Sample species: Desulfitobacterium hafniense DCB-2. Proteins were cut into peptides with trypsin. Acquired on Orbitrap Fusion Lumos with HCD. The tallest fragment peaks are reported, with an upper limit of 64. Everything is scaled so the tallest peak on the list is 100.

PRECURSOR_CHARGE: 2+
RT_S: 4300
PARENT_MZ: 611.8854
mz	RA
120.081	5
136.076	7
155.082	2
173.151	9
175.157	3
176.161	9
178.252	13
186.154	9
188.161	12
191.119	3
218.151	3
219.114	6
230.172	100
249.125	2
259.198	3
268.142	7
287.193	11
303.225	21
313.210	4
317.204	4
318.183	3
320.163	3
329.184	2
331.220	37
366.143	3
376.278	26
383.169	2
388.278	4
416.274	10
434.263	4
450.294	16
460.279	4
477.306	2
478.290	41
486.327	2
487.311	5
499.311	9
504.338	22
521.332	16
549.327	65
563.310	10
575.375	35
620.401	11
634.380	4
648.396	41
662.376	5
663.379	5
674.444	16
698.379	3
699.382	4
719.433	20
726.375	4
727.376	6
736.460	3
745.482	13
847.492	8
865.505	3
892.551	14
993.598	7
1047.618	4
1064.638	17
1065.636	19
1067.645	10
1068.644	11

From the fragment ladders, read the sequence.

The precursor is at m/z 611.8854, its charge is 2+, and its neutral mass is 1221.756 Da.

y ladder, read from the C-terminal end, beginning with water plus a proton (19.018):
y1 376.278: +357.260 = K(+229.16)
y2 504.338: +128.060 = Q
y3 575.375: +71.037 = A
y4 674.444: +99.069 = V
y5 745.482: +71.038 = A
y6 892.551: +147.069 = F
Step from the last y ion to MH+: 330.21 = T with the terminal +229.16

Starting from a proton (1.007), the b series reads from the N-terminus:
b1 331.220: +330.213 = T with the terminal +229.16
b2 478.290: +147.070 = F
b3 549.327: +71.037 = A
b4 648.396: +99.069 = V
b5 719.433: +71.037 = A
b6 847.492: +128.059 = Q
From: last b ion; to: whole peptide (MH+ - H2O); difference: 357.26 = K(+229.16)

Calculated mass 1221.749 Da; matched peptide [TMT6plex]-TFAVAQK[TMT6plex].

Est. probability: 0.99
Interpreted peaks:
y1 376.28
y2 504.34
y3 575.38
y4 674.44
y5 745.48
y6 892.55
b1 331.22
b2 478.29
b3 549.33
b4 648.40
b5 719.43
b6 847.49
y2-H2O 486.33
y2-NH3 487.31
b2-H2O 460.28
a1 303.23
a2 450.29
a3 521.33
a4 620.40
internal-FA-CO 191.12
internal-FA 219.11
internal-FAV 318.18
imm(F) 120.08
whole tag 230.17